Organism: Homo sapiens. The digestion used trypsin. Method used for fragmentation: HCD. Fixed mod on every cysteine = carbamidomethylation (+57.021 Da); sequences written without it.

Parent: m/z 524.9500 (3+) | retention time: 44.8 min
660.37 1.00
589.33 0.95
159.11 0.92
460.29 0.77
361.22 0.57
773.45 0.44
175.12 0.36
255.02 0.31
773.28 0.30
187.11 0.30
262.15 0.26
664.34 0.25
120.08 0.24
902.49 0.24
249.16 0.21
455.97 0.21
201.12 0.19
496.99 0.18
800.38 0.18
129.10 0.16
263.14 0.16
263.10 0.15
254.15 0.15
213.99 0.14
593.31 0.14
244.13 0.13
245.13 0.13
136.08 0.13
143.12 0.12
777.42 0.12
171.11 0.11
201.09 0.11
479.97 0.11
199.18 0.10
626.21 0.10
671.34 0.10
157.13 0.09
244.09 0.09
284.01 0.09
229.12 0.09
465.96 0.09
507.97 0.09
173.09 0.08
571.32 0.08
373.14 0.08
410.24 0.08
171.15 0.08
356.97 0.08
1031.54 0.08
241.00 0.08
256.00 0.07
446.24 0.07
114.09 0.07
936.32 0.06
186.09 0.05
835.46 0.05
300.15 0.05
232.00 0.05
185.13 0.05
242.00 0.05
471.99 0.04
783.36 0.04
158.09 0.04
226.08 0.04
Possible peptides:
  SVGLANQ(deam)ELAEVVSR	0.65
  SVGLAN(deam)QELAEVVSR	0.15
  SVGLANQELAEVVSR with an M+1 precursor	0.10
Protein match: Arginase-2, mitochondrial (ARG2, P78540)
Residues: 91-105
Species: Homo sapiens
Marked peaks (best match):
143.12 int GL-CO
157.13 int LA-CO
158.09 y1-NH3
159.11 a2
171.11 int GL
173.09 int AE-CO
175.12 y1
185.13 int LA
186.09 int AN
187.11 b2
201.09 int AE
201.12 int EV-CO
229.12 int EV
244.09 int NQ(deam)
244.13 b3
245.13 y2-NH3
262.15 y2
300.15 int AEV
361.22 y3
373.14 int NQ(deam)E
410.24 b5-H2O
460.29 y4
571.32 y5-H2O
589.33 y5
660.37 y6
671.34 b7
773.45 y7
800.38 b8
902.49 y8
1031.54 y9